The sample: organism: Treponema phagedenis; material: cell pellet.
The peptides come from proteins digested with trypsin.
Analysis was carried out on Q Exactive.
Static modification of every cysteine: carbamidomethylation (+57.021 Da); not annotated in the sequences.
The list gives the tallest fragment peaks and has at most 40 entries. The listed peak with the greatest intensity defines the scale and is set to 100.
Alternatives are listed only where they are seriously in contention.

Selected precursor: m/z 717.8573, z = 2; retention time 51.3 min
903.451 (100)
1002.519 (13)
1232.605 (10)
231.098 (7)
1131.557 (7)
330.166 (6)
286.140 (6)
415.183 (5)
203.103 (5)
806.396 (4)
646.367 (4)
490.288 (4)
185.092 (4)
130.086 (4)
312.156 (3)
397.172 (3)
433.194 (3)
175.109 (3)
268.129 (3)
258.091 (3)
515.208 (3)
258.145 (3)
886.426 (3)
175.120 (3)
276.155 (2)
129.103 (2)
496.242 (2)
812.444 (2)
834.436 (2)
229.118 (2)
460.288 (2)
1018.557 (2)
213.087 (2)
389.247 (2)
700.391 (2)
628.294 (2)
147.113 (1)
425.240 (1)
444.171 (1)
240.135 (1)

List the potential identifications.
1. TTTEVPCWALTR [secure]

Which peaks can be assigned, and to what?
- y1, 175.120
- y3, 389.247
- y4, 460.288
- y5, 646.367
- y6, 806.396
- y7, 903.451
- y8, 1002.519
- y9, 1131.557
- y10, 1232.605
- b2, 203.103
- b4, 433.194
- y7-NH3, 886.426
- b2-H2O, 185.092
- b3-H2O, 286.140
- b4-H2O, 415.183
- a2, 175.109
- a3, 276.155
- TE-H2O internal, 213.087
- EV internal, 229.118
- TE internal, 231.098
- PC internal, 258.091
- TEV-H2O internal, 312.156
- TEV internal, 330.166
- PCW internal, 444.171
- PCWA internal, 515.208
- PCWAL internal, 628.294

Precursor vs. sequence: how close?
The calculated value is m/z 717.8559, and the resulting error is +1.9 ppm.

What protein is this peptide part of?
Soluble ligand binding domain-containing protein (TPHV1_60118, A0A0B7H1M5, Treponema phagedenis), residues 124 to 135 (other genes whose proteins hold it: 1).

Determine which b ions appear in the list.
b2 and b4.